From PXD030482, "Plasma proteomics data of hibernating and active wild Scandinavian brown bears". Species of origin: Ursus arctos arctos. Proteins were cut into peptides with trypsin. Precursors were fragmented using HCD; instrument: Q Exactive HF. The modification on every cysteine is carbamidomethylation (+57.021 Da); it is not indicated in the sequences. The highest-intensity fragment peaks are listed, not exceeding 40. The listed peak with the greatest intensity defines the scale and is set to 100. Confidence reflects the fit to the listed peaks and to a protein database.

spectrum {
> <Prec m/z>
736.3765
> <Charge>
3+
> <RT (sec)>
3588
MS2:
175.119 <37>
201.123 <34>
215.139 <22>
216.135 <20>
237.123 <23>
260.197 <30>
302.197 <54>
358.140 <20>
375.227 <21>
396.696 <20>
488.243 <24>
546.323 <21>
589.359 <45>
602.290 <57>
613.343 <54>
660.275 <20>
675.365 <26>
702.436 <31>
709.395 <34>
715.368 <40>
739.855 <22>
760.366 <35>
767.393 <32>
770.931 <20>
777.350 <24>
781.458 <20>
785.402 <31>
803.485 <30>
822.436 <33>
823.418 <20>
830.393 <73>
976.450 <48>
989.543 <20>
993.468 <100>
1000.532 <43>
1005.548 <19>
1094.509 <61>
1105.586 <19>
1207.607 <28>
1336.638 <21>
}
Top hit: SKPTVSASIELTYDLNSPER (very high)
Formula: C95H155N25O35; Monoisotopic mass: 2206.1117 Da; Precursor error: -1.8 ppm; Share of listed intensity explained: 48%; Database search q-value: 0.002; Precursor neutral mass: 2206.108 Da; Residues whose order the peaks leave open: S1-K2, P3-I9, S17-E19
Explained peaks: 993.47 (y8); 830.39 (y7); 1094.51 (y9); 602.29 (y5); 976.45 (y8-17); 1000.53 (b10); 715.37 (y6); 175.12 (y1); 760.37 (y13-17^2+); 201.12 (int. TV); 1207.61 (y10); 488.24 (y4); 215.14 (int. LT); 1336.64 (y11); 216.14 (b2)